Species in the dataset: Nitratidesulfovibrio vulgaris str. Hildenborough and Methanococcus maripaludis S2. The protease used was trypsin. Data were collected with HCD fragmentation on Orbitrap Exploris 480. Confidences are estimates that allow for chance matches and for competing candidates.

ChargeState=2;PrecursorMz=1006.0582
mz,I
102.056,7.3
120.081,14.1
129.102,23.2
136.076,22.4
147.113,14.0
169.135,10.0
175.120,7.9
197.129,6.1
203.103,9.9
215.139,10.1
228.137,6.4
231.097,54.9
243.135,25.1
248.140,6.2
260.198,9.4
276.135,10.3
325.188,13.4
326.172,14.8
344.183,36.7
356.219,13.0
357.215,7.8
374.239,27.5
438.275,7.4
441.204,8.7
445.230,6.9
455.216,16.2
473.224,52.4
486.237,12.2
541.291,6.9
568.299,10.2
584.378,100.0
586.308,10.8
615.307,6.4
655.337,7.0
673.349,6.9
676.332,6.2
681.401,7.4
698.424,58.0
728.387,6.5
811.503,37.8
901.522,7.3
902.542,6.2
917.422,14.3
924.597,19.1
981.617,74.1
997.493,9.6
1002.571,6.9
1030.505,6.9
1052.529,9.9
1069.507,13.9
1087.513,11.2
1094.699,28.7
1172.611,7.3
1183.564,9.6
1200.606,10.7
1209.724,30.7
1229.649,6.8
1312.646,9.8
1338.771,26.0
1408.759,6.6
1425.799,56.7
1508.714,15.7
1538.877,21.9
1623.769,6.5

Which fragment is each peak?
y1+ +K = 147.11, y2+ +L = 260.20, y3+ +N = 374.24, y5+ +PI = 584.38, y6+ +N = 698.42, y7+ +L = 811.50, y8+ +L = 924.60, y9+ +G = 981.62, y10+ +L = 1094.70, y11+ +D = 1209.72, y12+ +E = 1338.77, y13+ +S = 1425.80, y14+ +L = 1538.88, b2+ +TE = 231.10, b3+ +L = 344.18, b4+ +E = 473.22, b5+ +L = 586.31, b6+ +S = 673.35, b8+ +ED = 917.42, b9+ +L = 1030.51, b10+ +G = 1087.51, b11+ +L = 1200.61, y1-H2O+ = 129.10, y3-NH3+ = 357.22, y6-NH3+ = 681.40, y13-NH3+ = 1408.76, b3-H2O+ = 326.17, b4-H2O+ = 455.22, b5-H2O+ = 568.30, b6-H2O+ = 655.34, b10-H2O+ = 1069.51, a2+ = 203.10, a4+ = 445.23, a11+ = 1172.61, EL-CO internal = 215.14, LN internal = 228.14, EL internal = 243.14, LNP internal = 325.19, LEL internal = 356.22, LLNP internal = 438.28, imm E = 102.06

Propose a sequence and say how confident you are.
TELELSEDLGLLNPINLK
Assignment confidence: 99%

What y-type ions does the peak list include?
y1, y2, y3, y5, y6, y7, y8, y9, y10, y11, y12, y13 and y14.

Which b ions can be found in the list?
b2, b3, b4, b5, b6, b8, b9, b10 and b11.